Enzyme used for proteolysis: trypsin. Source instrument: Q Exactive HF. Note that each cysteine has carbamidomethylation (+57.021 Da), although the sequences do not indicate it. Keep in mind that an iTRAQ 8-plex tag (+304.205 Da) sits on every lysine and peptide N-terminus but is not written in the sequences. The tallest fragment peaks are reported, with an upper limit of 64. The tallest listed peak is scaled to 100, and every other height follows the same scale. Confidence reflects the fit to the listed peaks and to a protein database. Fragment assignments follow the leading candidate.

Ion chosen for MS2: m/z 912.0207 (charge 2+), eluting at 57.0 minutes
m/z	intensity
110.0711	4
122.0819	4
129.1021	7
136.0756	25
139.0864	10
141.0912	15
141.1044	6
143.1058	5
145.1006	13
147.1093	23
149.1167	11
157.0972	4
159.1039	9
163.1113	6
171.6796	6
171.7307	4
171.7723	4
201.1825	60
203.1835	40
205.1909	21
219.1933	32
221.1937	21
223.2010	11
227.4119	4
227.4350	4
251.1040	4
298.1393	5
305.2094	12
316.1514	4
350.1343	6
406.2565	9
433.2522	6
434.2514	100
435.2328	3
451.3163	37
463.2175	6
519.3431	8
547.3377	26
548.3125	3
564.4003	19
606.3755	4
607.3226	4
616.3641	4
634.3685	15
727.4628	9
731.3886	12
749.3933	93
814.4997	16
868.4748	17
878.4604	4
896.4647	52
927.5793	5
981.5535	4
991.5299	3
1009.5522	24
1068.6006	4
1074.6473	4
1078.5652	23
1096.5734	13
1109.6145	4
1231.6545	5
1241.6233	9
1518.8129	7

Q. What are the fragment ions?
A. 451.3163 -> y1, 564.4003 -> y2, 727.4628 -> y3, 814.4997 -> y4, 927.5793 -> y5, 1074.6473 -> y6, 434.2514 -> b1, 547.3377 -> b2, 634.3685 -> b3, 749.3933 -> b4, 896.4647 -> b5, 1009.5522 -> b6, 1096.5734 -> b7, 616.3641 -> b3-H2O, 731.3886 -> b4-H2O, 878.4604 -> b5-H2O, 991.5299 -> b6-H2O, 1078.5652 -> b7-H2O, 1241.6233 -> b8-H2O, 406.2565 -> a1, 519.3431 -> a2, 606.3755 -> a3, 868.4748 -> a5, 981.5535 -> a6, 251.1040 -> internal SY, 298.1393 -> internal LSD-H2O, 316.1514 -> internal LSD, 350.1343 -> internal SDF, 463.2175 -> internal LSDF, 136.0756 -> immonium Y, 305.2094 -> whole tag

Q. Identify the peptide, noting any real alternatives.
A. ELSDFISYLK [confident]

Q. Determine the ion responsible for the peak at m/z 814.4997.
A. m/z 814.4997 represents y4, namely the last 4 residues (SYLK), charge 1+.